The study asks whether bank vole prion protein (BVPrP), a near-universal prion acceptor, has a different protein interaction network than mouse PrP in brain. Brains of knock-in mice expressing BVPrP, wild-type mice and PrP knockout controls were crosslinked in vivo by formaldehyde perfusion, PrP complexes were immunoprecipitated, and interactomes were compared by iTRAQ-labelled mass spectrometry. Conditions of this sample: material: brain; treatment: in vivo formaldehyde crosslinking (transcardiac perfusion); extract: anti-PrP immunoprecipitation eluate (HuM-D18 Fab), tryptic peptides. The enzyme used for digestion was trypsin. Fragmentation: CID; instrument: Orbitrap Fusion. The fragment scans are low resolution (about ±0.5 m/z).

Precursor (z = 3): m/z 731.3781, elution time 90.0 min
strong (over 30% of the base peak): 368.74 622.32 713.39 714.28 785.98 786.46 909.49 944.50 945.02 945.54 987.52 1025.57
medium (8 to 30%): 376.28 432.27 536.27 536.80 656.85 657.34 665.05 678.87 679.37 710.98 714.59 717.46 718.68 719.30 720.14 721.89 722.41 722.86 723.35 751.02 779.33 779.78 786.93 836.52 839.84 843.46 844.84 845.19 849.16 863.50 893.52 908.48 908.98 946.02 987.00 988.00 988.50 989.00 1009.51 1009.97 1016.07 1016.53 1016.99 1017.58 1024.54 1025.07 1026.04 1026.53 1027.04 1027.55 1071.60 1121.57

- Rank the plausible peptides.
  {"[iTRAQ8plex]-AMDTLGVEYGDK[iTRAQ8plex]ER": 0.99}

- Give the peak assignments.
  945.02,b12^2
622.32,b3
785.98,y11^2
368.74,y3^2
678.87,y9^2
908.98,y13^2
376.28,b1
893.52,b6
908.48,y5
843.46,y12^2
1121.57,b8
1009.51,b13^2
1071.60,y6
836.52,b5

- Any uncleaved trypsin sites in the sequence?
  1 skipped, after K12.

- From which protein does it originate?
  Guanine nucleotide-binding protein G(o) subunit alpha (Gnao1, P18872), residues 87 to 100.

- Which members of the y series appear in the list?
  y3, y5, y6, y9, y11, y12 and y13.

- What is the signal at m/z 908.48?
  The ion y5 gives the peak at m/z 908.48; it corresponds to the last 5 residues (GDKER), charge 1+.